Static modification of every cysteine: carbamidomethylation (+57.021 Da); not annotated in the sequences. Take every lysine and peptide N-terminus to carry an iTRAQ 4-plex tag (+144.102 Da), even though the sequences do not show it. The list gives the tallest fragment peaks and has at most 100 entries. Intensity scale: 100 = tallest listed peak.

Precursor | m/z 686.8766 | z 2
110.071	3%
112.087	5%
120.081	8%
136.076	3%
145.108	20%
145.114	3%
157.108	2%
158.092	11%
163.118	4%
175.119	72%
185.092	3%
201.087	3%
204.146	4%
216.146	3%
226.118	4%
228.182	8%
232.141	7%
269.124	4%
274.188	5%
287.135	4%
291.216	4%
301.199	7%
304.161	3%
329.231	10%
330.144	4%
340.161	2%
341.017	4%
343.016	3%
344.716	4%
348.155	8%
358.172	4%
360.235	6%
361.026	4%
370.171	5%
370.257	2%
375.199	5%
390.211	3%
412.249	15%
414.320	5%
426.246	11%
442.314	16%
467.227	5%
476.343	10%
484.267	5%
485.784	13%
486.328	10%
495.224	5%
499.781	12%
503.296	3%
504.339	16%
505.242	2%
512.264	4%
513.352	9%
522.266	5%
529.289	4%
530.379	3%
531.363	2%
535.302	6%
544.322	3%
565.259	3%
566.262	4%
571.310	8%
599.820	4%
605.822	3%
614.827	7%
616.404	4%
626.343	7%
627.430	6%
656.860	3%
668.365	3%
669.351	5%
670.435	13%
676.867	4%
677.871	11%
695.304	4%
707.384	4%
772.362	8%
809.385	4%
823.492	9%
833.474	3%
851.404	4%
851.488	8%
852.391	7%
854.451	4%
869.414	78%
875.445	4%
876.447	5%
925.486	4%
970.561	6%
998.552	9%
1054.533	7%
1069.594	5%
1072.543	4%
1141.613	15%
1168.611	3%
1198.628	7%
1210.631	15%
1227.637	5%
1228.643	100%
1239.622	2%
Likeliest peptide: SKPSYFAER
P(correct): 99%
Next best: n/a
Chemical formula: C57[13C]6H97N15[15N]2O17 | Calculated monoisotopic mass: 1371.7390 Da | Mass error: -0.3 ppm | Explained intensity: 53% | Bonds covered: 8 of 8 | Organism: Mus musculus
Explained peaks: 869.414 y7 | 175.119 y1 | 145.108 intact tag | 504.339 b2 | 1141.613 y8 | 499.781 b6(2+) | 677.871 parent-H2O(2+) | 426.246 b5(2+) | 158.092 y1-NH3 | 476.343 a2 | 486.328 b2-H2O | 998.552 b6 | 823.492 a5 | 851.488 b5 | 348.155 PSY internal | 120.081 immonium F | 772.362 y6 | 571.310 y8(2+) | 852.391 y7-NH3 | 232.141 b1 | 1198.628 b8 | 535.302 b7(2+) | 970.561 a6 | 1069.594 b7 | 522.266 y4 | 495.224 PSYF internal | 375.199 y3 | 112.087 immonium R-NH3 | 287.135 y2-NH3 | 695.304 PSYFAE internal | 344.716 b4(2+) | 204.146 a1 | 358.172 y3-NH3 | 566.262 PSYFA internal | 330.144 PSY-H2O internal | 851.404 y7-H2O | 599.820 b8(2+) | 185.092 PS internal | 833.474 b5-H2O | 136.076 immonium Y | 201.087 AE internal | 304.161 y2 | 157.108 y1-H2O | 370.257 KP internal | 505.242 y4-NH3

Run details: Organism: Mus musculus. Recorded for this sample: material: sperm; itraq mix: Cmtm4 knockout and wild type. Digestion protease: trypsin. Run on Q Exactive.